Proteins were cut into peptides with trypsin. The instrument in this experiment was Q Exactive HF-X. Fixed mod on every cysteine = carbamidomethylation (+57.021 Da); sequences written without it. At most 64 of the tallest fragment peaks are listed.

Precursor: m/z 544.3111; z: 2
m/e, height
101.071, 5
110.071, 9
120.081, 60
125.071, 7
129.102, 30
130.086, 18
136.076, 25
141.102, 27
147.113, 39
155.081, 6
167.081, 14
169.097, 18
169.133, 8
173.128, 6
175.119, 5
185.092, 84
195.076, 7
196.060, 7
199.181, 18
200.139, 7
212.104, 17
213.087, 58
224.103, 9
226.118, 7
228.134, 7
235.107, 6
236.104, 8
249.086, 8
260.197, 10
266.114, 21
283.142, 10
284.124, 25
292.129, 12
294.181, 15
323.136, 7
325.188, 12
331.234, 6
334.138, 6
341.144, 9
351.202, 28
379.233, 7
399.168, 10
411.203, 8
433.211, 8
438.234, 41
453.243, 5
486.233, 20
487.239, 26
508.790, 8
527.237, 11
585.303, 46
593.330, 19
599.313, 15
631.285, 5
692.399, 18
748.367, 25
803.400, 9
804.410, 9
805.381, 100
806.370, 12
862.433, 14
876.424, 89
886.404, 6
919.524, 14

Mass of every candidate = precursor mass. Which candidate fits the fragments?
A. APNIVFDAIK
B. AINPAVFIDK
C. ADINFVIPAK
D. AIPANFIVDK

A; APNIVFDAIK. Matched b and y ion counts: 9 for A, 3 for B, 2 for C and 2 for D.

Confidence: secure
Identified fragments: 147.113 [y1 +K]; 260.197 [y2 +I]; 331.234 [y3 +A]; 593.330 [y5 +FD]; 692.399 [y6 +V]; 919.524 [y8 +NI]; 508.790 [y9(2+) +P]; 169.097 [b2 +AP]; 283.142 [b3 +N]; 129.102 [y1-H2O]; 130.086 [y1-NH3]; 266.114 [b3-NH3]; 141.102 [a2]; 325.188 [internal-PNI]; 334.138 [internal-FDA]; 433.211 [internal-VFDA]; 120.081 [imm. F]